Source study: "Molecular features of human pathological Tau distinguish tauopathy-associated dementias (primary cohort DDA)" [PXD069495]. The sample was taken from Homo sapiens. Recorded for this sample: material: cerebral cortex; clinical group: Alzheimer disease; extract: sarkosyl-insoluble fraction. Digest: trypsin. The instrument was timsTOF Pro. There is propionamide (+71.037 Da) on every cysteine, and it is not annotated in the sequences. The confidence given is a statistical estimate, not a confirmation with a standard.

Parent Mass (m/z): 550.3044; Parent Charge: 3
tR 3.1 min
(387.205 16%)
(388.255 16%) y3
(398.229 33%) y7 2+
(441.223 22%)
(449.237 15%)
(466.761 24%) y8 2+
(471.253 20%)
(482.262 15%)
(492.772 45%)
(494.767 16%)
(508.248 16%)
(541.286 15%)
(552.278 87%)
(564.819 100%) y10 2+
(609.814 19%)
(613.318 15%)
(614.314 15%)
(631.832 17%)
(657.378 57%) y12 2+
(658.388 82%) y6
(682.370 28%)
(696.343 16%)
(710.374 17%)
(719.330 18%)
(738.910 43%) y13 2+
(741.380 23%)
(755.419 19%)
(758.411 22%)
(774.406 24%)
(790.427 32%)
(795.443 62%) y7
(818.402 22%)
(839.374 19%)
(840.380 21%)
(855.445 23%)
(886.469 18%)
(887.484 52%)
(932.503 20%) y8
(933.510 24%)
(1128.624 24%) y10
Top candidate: ATYGKPVHHGVNQLK
Probability: 99%
Alternative assignments: nothing close
Modifications: none; Elemental formula: C74H117N23O20; Calculated monoisotopic mass: 1647.8845 Da; Precursor error: +4.1 ppm; Bond coverage: 7 of 14; Organism: Homo sapiens; Observed mass: 1647.891 Da